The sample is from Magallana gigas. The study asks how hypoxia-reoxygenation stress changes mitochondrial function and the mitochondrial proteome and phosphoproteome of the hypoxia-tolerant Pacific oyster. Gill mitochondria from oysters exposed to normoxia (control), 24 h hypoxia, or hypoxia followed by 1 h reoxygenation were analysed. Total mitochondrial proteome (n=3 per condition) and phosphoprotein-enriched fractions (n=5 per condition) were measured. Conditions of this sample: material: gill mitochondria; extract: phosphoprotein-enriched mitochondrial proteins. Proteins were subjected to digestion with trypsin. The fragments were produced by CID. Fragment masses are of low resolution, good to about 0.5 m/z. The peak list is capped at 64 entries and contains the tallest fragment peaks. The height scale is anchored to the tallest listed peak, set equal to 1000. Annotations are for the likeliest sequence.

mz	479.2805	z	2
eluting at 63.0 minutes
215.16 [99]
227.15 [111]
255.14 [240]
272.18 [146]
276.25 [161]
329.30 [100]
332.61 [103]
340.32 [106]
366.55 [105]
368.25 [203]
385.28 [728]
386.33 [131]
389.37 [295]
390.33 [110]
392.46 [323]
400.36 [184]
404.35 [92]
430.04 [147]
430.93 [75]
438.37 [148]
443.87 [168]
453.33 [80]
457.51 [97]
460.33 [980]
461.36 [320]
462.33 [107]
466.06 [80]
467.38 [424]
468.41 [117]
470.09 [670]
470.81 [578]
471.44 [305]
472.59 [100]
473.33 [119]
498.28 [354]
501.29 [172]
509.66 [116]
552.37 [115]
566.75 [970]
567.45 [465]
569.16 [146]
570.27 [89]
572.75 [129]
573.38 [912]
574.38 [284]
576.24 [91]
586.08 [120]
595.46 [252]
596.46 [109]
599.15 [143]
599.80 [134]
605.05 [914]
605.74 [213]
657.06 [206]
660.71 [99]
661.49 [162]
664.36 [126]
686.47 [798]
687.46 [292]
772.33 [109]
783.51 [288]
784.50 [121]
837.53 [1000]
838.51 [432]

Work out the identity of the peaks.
[(276.25, "y2"), (389.37, "y3"), (460.33, "y4"), (573.38, "y5"), (686.47, "y6"), (392.46, "y7²⁺"), (272.18, "b2"), (385.28, "b3"), (498.28, "b4"), (783.51, "y7 or b7"), (470.09, "prec-H2O²⁺"), (386.33, "b3 13C"), (390.33, "y3 13C"), (461.36, "y4 13C"), (574.38, "y5 13C"), (687.46, "y6 13C")]

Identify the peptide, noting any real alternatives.
C[Propionamide]PILAITR, very likely, 90%

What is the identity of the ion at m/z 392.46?
The signal at m/z 392.46 corresponds to y7²⁺, namely the last 7 residues (PILAITR), charge 2+.

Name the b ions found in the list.
b2, b3 and b4.

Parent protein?
Pyruvate kinase (A0A8W8NSF6), residues 599 to 606; it is shared, with other genes numbering 5.